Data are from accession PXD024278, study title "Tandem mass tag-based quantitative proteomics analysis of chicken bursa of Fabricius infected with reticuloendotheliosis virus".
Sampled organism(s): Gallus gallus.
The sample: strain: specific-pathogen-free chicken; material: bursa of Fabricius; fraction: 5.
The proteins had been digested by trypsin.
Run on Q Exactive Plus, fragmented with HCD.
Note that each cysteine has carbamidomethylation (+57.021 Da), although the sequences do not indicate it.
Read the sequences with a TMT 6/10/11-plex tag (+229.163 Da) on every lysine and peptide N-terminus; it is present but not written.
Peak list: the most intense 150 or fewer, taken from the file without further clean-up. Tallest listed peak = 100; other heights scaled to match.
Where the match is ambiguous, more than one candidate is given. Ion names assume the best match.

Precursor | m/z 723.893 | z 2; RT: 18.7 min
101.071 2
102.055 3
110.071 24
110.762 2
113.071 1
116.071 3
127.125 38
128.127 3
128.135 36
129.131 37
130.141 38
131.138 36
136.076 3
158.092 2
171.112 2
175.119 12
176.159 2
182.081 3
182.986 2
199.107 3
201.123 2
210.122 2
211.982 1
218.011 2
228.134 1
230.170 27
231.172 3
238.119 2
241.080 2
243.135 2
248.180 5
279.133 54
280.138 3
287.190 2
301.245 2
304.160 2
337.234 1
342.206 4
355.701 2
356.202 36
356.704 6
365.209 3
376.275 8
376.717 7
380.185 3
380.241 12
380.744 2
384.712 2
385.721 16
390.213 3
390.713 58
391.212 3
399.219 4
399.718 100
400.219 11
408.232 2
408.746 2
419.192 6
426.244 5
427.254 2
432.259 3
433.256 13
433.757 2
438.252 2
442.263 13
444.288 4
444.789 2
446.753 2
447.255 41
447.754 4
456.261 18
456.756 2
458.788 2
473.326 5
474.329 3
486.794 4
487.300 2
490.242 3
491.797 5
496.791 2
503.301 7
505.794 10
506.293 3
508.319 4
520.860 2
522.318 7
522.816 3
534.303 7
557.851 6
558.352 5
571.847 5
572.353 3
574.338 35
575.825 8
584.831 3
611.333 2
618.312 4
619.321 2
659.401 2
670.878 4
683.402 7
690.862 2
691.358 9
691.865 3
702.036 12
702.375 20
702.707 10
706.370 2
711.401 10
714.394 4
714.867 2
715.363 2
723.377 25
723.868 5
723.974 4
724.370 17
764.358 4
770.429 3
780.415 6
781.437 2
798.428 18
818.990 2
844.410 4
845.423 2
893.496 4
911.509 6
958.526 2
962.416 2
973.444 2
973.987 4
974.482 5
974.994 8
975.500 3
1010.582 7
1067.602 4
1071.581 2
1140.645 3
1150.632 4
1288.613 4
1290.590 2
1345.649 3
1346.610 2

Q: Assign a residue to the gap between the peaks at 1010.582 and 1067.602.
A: It works out to 57.020, which fits glycine (G) (residue mass 57.021).

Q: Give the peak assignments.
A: 182.081 (y1+ +Y), 279.133 (y2+ +P), 380.185 (y3+ +T), 432.259 (b2+ +TT), 503.301 (b3+ +A), 574.338 (b4+ +A), 711.401 (b5+ +H), 798.428 (b6+ +S), 399.718 (b6++), 911.509 (b7+ +L), 456.261 (b7++), 1010.582 (b8+ +V), 505.794 (b8++), 1067.602 (b9+ +G), 534.303 (b9++), 584.831 (b10++ +T), 419.192 (y4-H2O+), 780.415 (b6-H2O+), 390.713 (b6-H2O++), 893.496 (b7-H2O+), 447.255 (b7-H2O++), 496.791 (b8-H2O++), 1150.632 (b10-H2O+), 575.825 (b10-H2O++), 683.402 (a5+), 770.429 (a6+), 171.112 (internal-TP-CO), 199.107 (internal-TP), 201.123 (internal-SL), 280.138 (internal-AAH), 110.071 (imm. H), 136.076 (imm. Y), 230.170 (tag ion), 127.125 (reporter), 128.127 (reporter), 128.135 (reporter), 129.131 (reporter), 130.141 (reporter), 131.138 (reporter), 231.172 (tag ion iso1), 391.212 (b6-H2O++ iso1), 400.219 (b6++ iso1), 447.754 (b7-H2O++ iso1), 506.293 (b8++ iso1)

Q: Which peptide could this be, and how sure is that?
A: TTAAHSLVGTPY
Est. probability: 99%

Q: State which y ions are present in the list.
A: y1, y2 and y3.